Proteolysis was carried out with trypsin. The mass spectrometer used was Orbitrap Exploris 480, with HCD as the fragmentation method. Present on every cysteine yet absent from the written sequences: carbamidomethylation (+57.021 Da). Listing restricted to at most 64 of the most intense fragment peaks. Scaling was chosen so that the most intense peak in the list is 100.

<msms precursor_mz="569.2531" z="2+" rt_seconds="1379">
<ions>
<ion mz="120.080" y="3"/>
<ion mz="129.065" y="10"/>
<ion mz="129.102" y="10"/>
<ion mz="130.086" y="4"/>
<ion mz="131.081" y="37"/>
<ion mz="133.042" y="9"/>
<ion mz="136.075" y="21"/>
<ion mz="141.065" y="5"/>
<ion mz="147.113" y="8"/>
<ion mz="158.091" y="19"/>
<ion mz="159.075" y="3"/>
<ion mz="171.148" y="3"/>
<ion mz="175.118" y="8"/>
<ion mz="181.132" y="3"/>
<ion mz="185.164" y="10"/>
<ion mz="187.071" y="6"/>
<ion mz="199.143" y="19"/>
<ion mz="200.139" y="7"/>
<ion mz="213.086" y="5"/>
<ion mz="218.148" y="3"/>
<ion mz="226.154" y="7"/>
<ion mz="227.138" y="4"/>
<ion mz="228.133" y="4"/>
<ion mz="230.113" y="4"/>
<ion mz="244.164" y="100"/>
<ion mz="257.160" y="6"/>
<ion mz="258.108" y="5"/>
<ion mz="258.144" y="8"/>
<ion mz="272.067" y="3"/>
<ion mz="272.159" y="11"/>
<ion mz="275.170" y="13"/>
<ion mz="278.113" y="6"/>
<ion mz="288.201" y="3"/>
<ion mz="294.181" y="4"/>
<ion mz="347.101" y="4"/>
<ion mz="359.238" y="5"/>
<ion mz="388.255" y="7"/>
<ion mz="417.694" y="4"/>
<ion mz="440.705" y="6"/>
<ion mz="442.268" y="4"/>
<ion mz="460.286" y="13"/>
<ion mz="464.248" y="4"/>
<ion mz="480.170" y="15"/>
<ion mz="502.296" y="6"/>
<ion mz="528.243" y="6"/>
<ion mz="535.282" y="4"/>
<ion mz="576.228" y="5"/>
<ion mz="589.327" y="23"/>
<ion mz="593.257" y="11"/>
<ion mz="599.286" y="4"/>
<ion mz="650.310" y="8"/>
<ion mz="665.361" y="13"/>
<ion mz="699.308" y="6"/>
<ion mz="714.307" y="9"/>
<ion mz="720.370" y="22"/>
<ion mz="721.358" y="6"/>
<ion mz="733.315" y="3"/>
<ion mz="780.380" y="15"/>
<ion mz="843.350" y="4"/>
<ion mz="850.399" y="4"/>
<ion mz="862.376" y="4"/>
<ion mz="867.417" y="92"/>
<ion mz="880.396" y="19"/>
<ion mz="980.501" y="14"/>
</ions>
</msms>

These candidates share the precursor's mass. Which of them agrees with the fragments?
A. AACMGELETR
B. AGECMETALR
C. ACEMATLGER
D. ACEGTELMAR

B: AGECMETALR. In terms of matched b and y ions, the counts are 2 for A, 10 for B, 1 for C and 2 for D.

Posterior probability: 99%
Identified fragments: b2 (129.065), imm. C(cam) (133.042), y1-NH3 (158.091), y1 (175.118), a3 (230.113), b3 (258.108), y2 (288.201), y3 (359.238), y7++ (440.705), y4 (460.286), y5 (589.327), y6 (720.370), y7-H2O (862.376), y7 (880.396)